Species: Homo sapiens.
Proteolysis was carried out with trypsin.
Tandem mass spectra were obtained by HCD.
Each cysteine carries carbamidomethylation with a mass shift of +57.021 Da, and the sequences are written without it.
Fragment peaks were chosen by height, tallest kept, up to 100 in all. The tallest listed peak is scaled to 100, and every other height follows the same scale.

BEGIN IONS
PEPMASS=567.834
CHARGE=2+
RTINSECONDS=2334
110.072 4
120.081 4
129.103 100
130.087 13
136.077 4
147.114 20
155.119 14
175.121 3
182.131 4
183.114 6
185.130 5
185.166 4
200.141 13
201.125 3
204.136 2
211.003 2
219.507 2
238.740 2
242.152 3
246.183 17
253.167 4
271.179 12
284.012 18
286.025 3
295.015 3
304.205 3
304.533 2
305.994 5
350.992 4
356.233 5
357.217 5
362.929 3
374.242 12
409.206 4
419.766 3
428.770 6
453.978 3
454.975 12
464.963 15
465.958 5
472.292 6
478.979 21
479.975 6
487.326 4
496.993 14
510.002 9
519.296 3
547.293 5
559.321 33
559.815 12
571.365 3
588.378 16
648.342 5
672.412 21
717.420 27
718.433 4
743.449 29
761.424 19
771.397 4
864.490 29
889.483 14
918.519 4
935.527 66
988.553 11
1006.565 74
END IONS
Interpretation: KAAFETLQVK
Match probability: 99%
Other contenders: nothing close
Modifications: none
Formula: C52H87N13O15
Theoretical neutral mass: 1133.6445 Da
Backbone bonds with an ion: 9 of 9
Protein match: Dynein regulatory complex subunit 2 (CCDC65, Q8IXS2)
Protein's organism: Homo sapiens
Order not fixed by the main ion series: none
Matched peaks: 147.114 [y1], 246.183 [y2], 374.242 [y3], 487.326 [y4], 588.378 [y5], 717.420 [y6], 864.490 [y7], 935.527 [y8], 1006.565 [y9], 200.141 [b2], 271.179 [b3], 547.293 [b5], 648.342 [b6], 761.424 [b7], 889.483 [b8], 988.553 [b9], 129.103 [y1-H2O], 130.087 [y1-NH3], 356.233 [y3-H2O], 357.217 [y3-NH3], 182.131 [b2-H2O], 183.114 [b2-NH3], 253.167 [b3-H2O], 519.296 [a5], 559.321 [prec-NH3^2+], 242.152 [internal LQ], 120.081 [immonium F]